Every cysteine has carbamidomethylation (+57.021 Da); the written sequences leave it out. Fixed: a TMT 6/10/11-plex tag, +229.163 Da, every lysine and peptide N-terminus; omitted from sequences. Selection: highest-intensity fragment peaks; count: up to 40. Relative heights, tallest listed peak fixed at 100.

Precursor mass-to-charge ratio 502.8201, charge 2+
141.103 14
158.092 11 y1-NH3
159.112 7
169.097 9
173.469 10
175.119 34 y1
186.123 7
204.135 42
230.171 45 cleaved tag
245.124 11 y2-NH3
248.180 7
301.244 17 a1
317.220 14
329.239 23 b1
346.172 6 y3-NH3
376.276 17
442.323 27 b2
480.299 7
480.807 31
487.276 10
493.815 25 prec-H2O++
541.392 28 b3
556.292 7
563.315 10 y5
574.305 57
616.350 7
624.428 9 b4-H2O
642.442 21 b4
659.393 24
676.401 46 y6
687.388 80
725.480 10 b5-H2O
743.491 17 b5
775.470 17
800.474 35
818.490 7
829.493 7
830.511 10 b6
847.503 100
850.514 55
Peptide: VLVTTSR, probability 99%
Calculated mass: 1003.6229 Da
From protein: Brix domain-containing protein (CHLRE_10g454100v5, A0A2K3DBD9)
Location: 85-91
Protein's organism: Chlamydomonas reinhardtii
Measured neutral mass: 1003.626 Da
Residues the ladder does not order: none

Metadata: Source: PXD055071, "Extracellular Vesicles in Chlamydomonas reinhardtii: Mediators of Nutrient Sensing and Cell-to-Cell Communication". Taxon: Chlamydomonas reinhardtii. Proteins were subjected to digestion with trypsin. Instrument and fragmentation method: Orbitrap Fusion, HCD.